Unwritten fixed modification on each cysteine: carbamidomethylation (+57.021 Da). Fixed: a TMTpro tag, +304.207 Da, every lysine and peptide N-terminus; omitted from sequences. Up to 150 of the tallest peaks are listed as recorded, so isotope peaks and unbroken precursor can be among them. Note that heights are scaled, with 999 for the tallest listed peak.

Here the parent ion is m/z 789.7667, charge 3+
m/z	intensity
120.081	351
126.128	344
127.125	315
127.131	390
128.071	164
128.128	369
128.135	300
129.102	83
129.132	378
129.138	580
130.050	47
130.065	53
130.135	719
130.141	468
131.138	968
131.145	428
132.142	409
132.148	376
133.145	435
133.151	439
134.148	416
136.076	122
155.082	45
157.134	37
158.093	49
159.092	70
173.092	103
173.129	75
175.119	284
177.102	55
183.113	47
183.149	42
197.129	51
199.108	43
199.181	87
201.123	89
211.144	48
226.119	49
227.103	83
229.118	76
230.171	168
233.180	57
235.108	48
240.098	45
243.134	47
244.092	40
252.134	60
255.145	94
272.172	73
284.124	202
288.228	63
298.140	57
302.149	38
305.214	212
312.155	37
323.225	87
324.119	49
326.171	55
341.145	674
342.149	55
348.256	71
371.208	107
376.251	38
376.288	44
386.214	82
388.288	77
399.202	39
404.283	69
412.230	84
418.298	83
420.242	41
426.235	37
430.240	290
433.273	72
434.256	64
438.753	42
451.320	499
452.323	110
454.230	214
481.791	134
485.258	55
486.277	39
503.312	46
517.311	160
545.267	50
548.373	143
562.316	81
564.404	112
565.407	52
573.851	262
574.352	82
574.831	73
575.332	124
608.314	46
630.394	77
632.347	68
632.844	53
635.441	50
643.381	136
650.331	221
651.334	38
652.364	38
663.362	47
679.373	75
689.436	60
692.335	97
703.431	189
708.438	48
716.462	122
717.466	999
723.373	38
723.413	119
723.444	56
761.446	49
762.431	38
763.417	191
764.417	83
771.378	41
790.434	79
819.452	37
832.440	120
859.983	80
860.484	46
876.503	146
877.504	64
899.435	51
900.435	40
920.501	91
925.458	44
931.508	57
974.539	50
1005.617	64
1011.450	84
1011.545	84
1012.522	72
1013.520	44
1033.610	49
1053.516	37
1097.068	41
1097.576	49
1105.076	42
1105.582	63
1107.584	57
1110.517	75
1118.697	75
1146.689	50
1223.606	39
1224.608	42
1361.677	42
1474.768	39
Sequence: ETDLLLDDSLVSLFGNRR, good
PTMs: only the fixed ones
Formula: C97[13C]7H172N26[15N]2O34
Calculated monoisotopic mass: 2366.2766 Da
Precursor mass error: +0.7 ppm
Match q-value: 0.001
Species: Rattus norvegicus
Precursor neutral mass: 2366.278 Da
Residues the ladder does not order: T2-D3, L6-D7, S9-S12, L13-R17
Fragment assignments:
  175.12 y1
  762.43 y6
  574.83 y10^2+
  632.35 y11^2+
  434.26 b1
  650.33 b3
  763.42 b4
  876.50 b5
  158.09 y1-NH3
  485.26 y4-NH3
  243.13 y4-NH3^2+
  832.44 y7-NH3
  931.51 y8-NH3
  1361.68 y12-NH3
  1474.77 y13-NH3
  120.08 imm F
  305.21 cleaved tag
  126.13 tag reporter
  127.13 tag reporter
  127.13 tag reporter
  128.13 tag reporter
  128.14 tag reporter
  129.13 tag reporter
  129.14 tag reporter
  130.14 tag reporter
  130.14 tag reporter
  131.14 tag reporter
  131.15 tag reporter
  132.14 tag reporter
  132.15 tag reporter
  133.15 tag reporter
  133.15 tag reporter
  134.15 tag reporter
  632.84 y11^2+ M+1
  651.33 b3 M+1
  764.42 b4 M+1
  877.50 b5 M+1

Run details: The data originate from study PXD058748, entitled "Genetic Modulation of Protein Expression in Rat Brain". The sample material stems from Rattus norvegicus. The digesting enzyme was trypsin. Instrument and fragmentation method: Orbitrap Fusion, HCD.